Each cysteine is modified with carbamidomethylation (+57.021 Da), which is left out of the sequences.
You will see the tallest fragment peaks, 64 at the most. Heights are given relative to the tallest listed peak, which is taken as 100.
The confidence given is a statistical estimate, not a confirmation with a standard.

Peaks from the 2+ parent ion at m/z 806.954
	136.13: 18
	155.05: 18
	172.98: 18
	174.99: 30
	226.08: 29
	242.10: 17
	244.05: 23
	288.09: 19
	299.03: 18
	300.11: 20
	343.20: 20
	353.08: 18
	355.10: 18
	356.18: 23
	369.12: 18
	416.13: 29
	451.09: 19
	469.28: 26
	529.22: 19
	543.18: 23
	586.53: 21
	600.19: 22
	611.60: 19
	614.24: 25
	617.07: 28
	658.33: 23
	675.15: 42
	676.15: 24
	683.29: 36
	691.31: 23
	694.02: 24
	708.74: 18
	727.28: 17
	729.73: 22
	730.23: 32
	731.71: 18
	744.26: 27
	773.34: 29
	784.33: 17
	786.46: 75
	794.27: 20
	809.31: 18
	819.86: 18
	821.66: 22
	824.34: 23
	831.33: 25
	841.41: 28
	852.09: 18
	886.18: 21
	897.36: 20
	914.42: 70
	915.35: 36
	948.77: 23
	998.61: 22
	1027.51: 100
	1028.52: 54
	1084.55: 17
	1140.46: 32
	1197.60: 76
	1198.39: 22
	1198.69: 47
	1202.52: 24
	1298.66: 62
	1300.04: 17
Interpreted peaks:
mz,ion
174.99,y1 +R
288.09,y2 +L
529.22,y4 +LQ
658.33,y5 +E
786.46,y6 +Q
914.42,y7 +Q
1027.51,y8 +L
1140.46,y9 +L
1197.60,y10 +G
1298.66,y11 +T
244.05,b3 +VGS
1084.55,b11
897.36,y7-NH3
226.08,b3-H2O
809.31,b9-H2O
416.13,b5 or y3
915.35,y7 M+1
1028.52,y8 M+1
Assignment: VGSATGLLQQELQLR
Confidence in the match: 99%
From protein: Protein serine/threonine phosphatases (Tery_3336, Q10Z85); Taxon: Trichodesmium erythraeum; Residues the ladder does not order: V1-S3, L12-Q13

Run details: Material from Trichodesmium erythraeum IMS101 was analysed. Sample details: strain: IMS101. For digestion, trypsin was used. Data were collected on Orbitrap Fusion. Expect fragment mass errors of up to 0.5 m/z.